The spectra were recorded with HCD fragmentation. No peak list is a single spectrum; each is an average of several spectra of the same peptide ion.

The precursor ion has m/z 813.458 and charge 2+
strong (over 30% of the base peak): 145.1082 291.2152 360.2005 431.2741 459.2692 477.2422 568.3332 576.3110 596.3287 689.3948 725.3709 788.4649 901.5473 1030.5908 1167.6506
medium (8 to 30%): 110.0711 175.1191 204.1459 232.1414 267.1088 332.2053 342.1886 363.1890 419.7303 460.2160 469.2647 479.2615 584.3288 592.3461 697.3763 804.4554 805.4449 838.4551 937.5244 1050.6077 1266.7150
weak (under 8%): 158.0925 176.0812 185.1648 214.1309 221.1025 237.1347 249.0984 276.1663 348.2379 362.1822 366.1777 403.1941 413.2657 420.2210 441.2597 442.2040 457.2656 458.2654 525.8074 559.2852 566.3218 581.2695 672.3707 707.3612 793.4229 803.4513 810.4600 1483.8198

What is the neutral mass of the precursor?
M = (m/z − 1.00728) × 2 = 1624.901 Da.

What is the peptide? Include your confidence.
[iTRAQ4plex]-SQVHEIVLVGGSTR
Certainty: 99%
Other candidates: none found

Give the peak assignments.
175.1191: y1, 276.1663: y2, 420.2210: y4, 477.2422: y5, 576.3110: y6, 689.3948: y7, 788.4649: y8, 901.5473: y9, 1030.5908: y10, 1167.6506: y11, 584.3288: y11^2+, 1266.7150: y12, 232.1414: b1, 360.2005: b2, 459.2692: b3, 596.3287: b4, 725.3709: b5, 838.4551: b6, 937.5244: b7, 469.2647: b7^2+, 1050.6077: b8, 525.8074: b8^2+, 158.0925: y1-NH3, 403.1941: y4-NH3, 460.2160: y5-NH3, 559.2852: y6-NH3, 672.3707: y7-NH3, 342.1886: b2-H2O, 441.2597: b3-H2O, 707.3612: b5-H2O, 204.1459: a1, 332.2053: a2, 431.2741: a3, 568.3332: a4, 697.3763: a5, 810.4600: a6, 804.4554: parent-H2O^2+, 237.1347: internal VH, 249.0984: internal HE-H2O, 267.1088: internal HE, 366.1777: internal VHE, 479.2615: internal VHEI, 110.0711: H immonium, 145.1082: cleaved tag

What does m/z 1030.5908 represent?
The ion y10 gives the peak at m/z 1030.5908; it corresponds to the last 10 residues (EIVLVGGSTR), charge 1+.

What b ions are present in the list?
b1, b2, b3, b4, b5, b6, b7 and b8.